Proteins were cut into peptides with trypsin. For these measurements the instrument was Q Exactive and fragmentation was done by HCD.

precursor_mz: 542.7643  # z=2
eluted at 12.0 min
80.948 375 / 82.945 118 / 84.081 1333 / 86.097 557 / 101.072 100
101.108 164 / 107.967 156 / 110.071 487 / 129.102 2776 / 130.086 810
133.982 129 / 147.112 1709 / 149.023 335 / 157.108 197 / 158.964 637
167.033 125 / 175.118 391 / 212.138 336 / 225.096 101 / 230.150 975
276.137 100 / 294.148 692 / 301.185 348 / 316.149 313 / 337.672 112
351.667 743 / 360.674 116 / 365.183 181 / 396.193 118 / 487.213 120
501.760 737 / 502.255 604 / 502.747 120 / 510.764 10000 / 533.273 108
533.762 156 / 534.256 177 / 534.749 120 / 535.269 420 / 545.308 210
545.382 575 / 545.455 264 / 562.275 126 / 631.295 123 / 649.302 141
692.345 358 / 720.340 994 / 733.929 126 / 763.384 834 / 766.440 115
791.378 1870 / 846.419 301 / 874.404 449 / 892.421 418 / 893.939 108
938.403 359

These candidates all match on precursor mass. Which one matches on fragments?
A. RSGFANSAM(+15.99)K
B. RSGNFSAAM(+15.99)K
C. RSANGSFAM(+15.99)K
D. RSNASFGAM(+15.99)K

B fits best. Compare the matched b and y ions: 8 for A, 10 for B, 8 for C and 8 for D.

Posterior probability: 0.99
Peak identities: y_1 at 147.112, y_2 at 294.148, y_3 at 365.183, b_5 at 562.275, b_6 at 649.302, b_7 at 720.340, b_7 2+ at 360.674, b_8 at 791.378, b_8 2+ at 396.193, b_9 at 938.403, y_1-H2O at 129.102, y_1-NH3 at 130.086, y_2-CH4SO at 230.150, y_2-H2O at 276.137, y_3-CH4SO at 301.185, b_6-H2O at 631.295, b_6-H2O 2+ at 316.149, b_7-H2O 2+ at 351.667, a_7 at 692.345, a_8 at 763.384, precursor-CH4SO 2+ at 510.764, precursor-H2O 2+ at 533.762, imm. K-NH3 at 84.081, imm. K at 101.108